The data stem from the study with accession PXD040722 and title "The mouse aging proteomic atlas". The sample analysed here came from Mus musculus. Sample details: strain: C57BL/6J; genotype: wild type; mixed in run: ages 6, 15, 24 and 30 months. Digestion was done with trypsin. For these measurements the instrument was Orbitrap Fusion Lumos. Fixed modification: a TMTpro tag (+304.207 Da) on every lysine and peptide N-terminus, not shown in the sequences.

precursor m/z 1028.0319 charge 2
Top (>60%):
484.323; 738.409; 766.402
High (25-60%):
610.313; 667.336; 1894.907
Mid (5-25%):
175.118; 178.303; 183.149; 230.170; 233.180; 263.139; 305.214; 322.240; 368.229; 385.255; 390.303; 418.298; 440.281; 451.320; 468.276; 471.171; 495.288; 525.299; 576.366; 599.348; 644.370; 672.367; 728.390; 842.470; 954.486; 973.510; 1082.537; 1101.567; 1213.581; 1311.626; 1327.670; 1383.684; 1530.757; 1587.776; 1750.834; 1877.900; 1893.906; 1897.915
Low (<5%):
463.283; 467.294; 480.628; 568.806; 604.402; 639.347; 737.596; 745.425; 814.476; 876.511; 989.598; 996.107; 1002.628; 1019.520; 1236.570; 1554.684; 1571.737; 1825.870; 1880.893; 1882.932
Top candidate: YGFGLMQPEEDVPIR
Certainty: almost certain
Chemical formula: C87[13C]7H144N20[15N]2O27S
Calculated monoisotopic mass: 2054.0468 Da
Precursor mass error: +1.2 ppm
Backbone bonds with an ion: 11 of 14
Precursor neutral mass: 2054.049 Da
Order not fixed by the main ion series: G4-L5, P8-E9, P13-I14
Peak identities:
m/z 175.12: y1
m/z 385.26: y3
m/z 484.32: y4
m/z 599.35: y5
m/z 728.39: y6
m/z 954.49: y8
m/z 1082.54: y9
m/z 1213.58: y10
m/z 1383.68: y12
m/z 1530.76: y13
m/z 1587.78: y14
m/z 468.28: b1
m/z 525.30: b2
m/z 672.37: b3
m/z 842.47: b5
m/z 973.51: b6
m/z 1101.57: b7
m/z 1327.67: b9
m/z 1571.74: b11
m/z 368.23: y3-NH3
m/z 467.29: y4-NH3
m/z 1750.83: b13-NH3
m/z 440.28: a1
m/z 644.37: a3
m/z 814.48: a5
m/z 1019.52: precursor-NH3^2
m/z 471.17: internal PEED
m/z 305.21: cleaved tag